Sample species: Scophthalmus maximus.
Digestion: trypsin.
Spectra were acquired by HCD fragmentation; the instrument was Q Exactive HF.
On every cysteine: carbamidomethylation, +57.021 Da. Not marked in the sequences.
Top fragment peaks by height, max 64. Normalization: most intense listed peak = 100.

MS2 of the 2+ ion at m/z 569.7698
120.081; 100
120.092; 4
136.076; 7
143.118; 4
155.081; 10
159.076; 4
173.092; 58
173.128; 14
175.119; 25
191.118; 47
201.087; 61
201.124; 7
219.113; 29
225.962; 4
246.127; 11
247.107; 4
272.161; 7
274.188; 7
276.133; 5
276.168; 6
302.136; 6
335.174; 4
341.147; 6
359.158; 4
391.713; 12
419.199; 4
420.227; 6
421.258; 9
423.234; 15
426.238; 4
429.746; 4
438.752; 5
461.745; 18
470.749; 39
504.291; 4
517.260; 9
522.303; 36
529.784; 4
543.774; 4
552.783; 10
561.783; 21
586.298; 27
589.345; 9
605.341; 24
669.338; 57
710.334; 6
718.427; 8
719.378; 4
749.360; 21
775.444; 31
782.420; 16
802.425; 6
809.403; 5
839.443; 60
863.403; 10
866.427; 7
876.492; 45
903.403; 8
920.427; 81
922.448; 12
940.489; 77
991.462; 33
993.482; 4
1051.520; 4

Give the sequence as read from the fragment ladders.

Taking the precursor at m/z 569.7698 with its charge of 2+, we get a neutral mass of 1137.525 Da.

y ladder as read from the C-terminus, with water plus a proton (19.018) as the base:
y1 175.119: +156.101 = R
y2 276.168: +101.049 = T
y3 423.234: +147.066 = F
y4 586.298: +163.064 = Y
y5 749.360: +163.062 = Y
y6 863.403: +114.043 = N
y7 920.427: +57.024 = G
y8 991.462: +71.035 = A
Step from the final y ion to the whole peptide (MH+): 147.07 = F

b ladder, starting at 1.007 for a proton, read from the N-terminus:
b2 219.113: +218.106 = a gap consistent with A + F
b3 276.133: +57.020 = G

The peptide matched here is FAGNYYFTR; its mass is calculated as 1137.524 Da.

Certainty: very strong, 99%
Fragment matches:
120.081: imm F
136.076: imm Y
175.119: y1+
191.118: a2+
219.113: b2+
276.133: b3+
276.168: y2+
423.234: y3+
586.298: y4+
749.360: y5+
863.403: y6+
903.403: y7-NH3+
920.427: y7+
991.462: y8+